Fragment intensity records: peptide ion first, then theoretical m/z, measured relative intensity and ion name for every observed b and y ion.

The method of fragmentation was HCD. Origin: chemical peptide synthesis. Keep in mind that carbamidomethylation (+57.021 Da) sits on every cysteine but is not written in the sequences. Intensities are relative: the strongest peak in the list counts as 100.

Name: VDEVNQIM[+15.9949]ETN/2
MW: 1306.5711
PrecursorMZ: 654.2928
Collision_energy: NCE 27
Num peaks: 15
133.061 99 y(1)
215.103 53 b(2)
234.108 63 y(2)
344.145 100 b(3)
363.151 11 y(3)
443.214 32 b(4)
510.186 59 y(4)
557.257 23 b(5)
623.271 44 y(5)
685.315 41 b(6)
751.329 13 y(6)
798.399 26 b(7)
865.372 19 y(7)
945.435 12 b(8)
1074.477 13 b(9)

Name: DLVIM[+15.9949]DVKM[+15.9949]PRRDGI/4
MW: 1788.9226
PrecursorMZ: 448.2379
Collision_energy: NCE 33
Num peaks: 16
132.102 8 y(1)
229.118 32 b(2)
328.187 3 b(3)
357.206 2 y(6)++
363.206 10 y(9)+++
430.724 4 y(7)++
450.560 42 y(11)+++
488.255 61 y(12)+++
494.771 15 y(8)++
496.267 3 b(12)+++
521.278 23 y(13)+++
544.306 32 y(9)++
587.796 2 b(10)++
601.819 74 y(10)++
675.337 100 y(11)++
731.879 14 y(12)++

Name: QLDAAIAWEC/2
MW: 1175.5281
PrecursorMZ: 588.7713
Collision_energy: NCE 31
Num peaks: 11
179.048 100 y(1)
242.150 2 b(2)
308.091 8 y(2)
357.177 2 b(3)
428.214 3 b(4)
494.170 3 y(3)
499.251 6 b(5)
565.208 1 y(4)
612.335 3 b(6)
678.292 3 y(5)
683.372 4 b(7)

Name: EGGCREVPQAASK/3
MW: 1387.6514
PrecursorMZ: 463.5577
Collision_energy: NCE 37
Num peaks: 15
147.113 36 y(1)
187.071 3 b(2)
234.145 60 y(2)
280.616 5 b(5)++
301.169 38 y(6)++
305.182 35 y(3)
376.219 80 y(4)
504.278 26 y(5)
560.225 16 b(5)
573.290 2 y(10)++
601.330 100 y(6)
601.801 3 y(11)++
630.312 6 y(12)++
689.267 18 b(6)
788.336 6 b(7)

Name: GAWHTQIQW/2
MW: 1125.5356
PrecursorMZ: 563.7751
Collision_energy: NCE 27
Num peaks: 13
129.066 4 b(2)
205.097 100 y(1)
315.145 26 b(3)
333.156 18 y(2)
341.159 7 b(6)++
397.701 10 b(7)++
452.204 8 b(4)
461.730 11 b(8)++
553.252 9 b(5)
681.310 45 b(6)
794.394 79 b(7)
812.405 4 y(6)
922.453 84 b(8)

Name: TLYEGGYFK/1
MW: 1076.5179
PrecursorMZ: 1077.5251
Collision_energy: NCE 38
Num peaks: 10
147.113 51 y(1)
215.139 78 b(2)
294.181 100 y(2)
378.202 14 b(3)
457.245 22 y(3)
514.266 17 y(4)
571.287 41 y(5)
621.288 5 b(6)
700.330 17 y(6)
863.393 8 y(7)

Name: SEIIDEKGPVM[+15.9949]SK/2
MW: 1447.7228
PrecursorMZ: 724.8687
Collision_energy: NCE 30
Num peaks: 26
147.113 13 y(1)
217.082 100 b(2)
234.145 22 y(2)
330.166 90 b(3)
381.180 21 y(3)
443.250 13 b(4)
446.234 6 y(8)++
480.249 3 y(4)
503.747 14 y(9)++
558.277 14 b(5)
560.289 45 y(10)++
577.301 20 y(5)
616.831 59 y(11)++
634.323 63 y(6)
681.353 6 y(12)++
687.320 8 b(6)
762.418 29 y(7)
815.415 3 b(7)
872.436 7 b(8)
891.460 31 y(8)
1006.487 71 y(9)
1068.557 9 b(10)
1119.571 46 y(10)
1215.593 7 b(11)
1232.656 12 y(11)
1302.625 3 b(12)

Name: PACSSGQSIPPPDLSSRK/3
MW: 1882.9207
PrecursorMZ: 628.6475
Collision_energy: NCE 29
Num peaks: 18
147.113 2 y(1)
169.097 3 b(2)
329.128 3 b(3)
401.725 4 y(7)++
416.160 2 b(4)
450.251 22 y(8)++
477.278 1 y(4)
498.777 100 y(9)++
503.192 1 b(5)
590.362 2 y(5)
688.272 8 b(7)
775.304 14 b(8)
778.407 2 y(15)++
802.442 10 y(7)
858.423 2 y(16)++
888.388 9 b(9)
899.495 15 y(8)
996.547 35 y(9)

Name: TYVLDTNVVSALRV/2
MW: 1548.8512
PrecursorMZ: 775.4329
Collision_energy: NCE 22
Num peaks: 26
265.118 100 b(2)
274.187 39 y(2)
364.187 100 b(3)
387.271 13 y(3)
458.309 18 y(4)
477.271 22 b(4)
545.341 63 y(5)
592.298 16 b(5)
593.843 6 y(11)++
643.377 37 y(12)++
644.409 56 y(6)
693.345 10 b(6)
716.893 36 b(13)++
724.909 4 y(13)++
743.477 17 y(7)
807.388 6 b(7)
857.520 24 y(8)
906.457 24 b(8)
958.568 31 y(9)
1005.525 18 b(9)
1073.595 68 y(10)
1092.557 5 b(10)
1163.594 2 b(11)
1186.679 70 y(11)
1276.678 7 b(12)
1285.747 29 y(12)

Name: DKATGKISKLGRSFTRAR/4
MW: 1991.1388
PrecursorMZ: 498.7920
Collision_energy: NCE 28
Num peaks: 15
175.119 4 y(1)
244.129 9 b(2)
315.166 5 b(3)
416.214 2 b(4)
426.918 2 y(11)+++
464.613 5 y(12)+++
465.274 2 b(9)++
507.311 2 y(13)+++
526.318 17 y(14)+++
532.310 4 y(9)++
560.001 44 y(15)+++
583.680 100 y(16)+++
601.330 2 b(6)
639.873 6 y(11)++
696.415 6 y(12)++